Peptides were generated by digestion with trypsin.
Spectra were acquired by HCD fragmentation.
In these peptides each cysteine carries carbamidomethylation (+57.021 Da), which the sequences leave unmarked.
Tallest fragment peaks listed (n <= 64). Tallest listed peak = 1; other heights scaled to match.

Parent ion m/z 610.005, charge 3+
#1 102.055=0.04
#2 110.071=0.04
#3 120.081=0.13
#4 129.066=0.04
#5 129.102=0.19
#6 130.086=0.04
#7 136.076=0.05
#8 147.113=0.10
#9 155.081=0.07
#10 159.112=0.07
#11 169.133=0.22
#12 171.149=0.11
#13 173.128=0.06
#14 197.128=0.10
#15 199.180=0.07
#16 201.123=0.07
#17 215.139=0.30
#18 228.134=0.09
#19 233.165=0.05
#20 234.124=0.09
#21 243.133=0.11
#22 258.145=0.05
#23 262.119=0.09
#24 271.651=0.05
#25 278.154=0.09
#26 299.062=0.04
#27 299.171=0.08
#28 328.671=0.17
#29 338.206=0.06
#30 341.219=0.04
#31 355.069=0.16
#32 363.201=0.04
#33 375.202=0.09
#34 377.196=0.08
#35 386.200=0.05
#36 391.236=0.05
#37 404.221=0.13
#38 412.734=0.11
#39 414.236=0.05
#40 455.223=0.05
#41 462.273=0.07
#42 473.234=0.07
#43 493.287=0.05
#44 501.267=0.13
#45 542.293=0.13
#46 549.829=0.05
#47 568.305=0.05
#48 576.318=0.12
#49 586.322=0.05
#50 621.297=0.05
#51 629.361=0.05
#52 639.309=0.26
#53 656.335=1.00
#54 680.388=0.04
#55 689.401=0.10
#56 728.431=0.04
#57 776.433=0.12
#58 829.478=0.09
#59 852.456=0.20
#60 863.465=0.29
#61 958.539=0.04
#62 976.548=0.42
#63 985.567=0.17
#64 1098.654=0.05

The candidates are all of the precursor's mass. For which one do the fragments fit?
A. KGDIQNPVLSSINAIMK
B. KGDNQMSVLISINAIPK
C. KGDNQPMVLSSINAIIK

A, that is, KGDIQNPVLSSINAIMK.

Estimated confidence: high
Fragment ions: 147.11 -> y1, 278.15 -> y2, 391.24 -> y3, 462.27 -> y4, 576.32 -> y5, 689.40 -> y6, 776.43 -> y7, 863.47 -> y8, 976.55 -> y9, 414.24 -> b4, 542.29 -> b5, 271.65 -> b5++, 656.34 -> b6, 328.67 -> b6++, 377.20 -> b7++, 852.46 -> b8, 129.10 -> y1-H2O, 130.09 -> y1-NH3, 958.54 -> y9-H2O, 639.31 -> b6-NH3, 169.13 -> internal PV-CO, 173.13 -> internal LS-CO, 197.13 -> internal PV, 201.12 -> internal LS, 228.13 -> internal IN, 299.17 -> internal INA, 386.20 -> internal SINA